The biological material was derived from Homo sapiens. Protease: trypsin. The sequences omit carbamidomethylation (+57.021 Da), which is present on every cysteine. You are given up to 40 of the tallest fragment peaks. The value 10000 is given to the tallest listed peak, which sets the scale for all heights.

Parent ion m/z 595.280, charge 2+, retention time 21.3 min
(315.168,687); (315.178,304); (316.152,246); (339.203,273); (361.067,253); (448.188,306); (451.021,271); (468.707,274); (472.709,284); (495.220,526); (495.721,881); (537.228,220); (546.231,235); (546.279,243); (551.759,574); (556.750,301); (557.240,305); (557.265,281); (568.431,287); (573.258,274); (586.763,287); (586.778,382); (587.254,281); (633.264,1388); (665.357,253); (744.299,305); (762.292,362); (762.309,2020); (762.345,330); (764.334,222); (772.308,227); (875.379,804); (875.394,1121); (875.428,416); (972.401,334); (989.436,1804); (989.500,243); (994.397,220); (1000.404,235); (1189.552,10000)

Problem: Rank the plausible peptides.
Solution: SLNLEDY(+79.97)KK
Confidence: 99%
Alternatives: none

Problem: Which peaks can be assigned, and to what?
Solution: 633.264 y4, 762.309 y5, 875.394 y6, 989.436 y7, 495.220 y7²⁺, 551.759 y8²⁺, 315.168 b3, 744.299 y5-H2O, 972.401 y7-NH3, 586.763 p-NH3²⁺, 1189.552 p

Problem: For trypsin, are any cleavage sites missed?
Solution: n = 1; after K8.

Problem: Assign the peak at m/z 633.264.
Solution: It is y4 at m/z 633.264: the last 4 residues (DYKK), charge 1+.

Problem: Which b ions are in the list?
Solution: b3.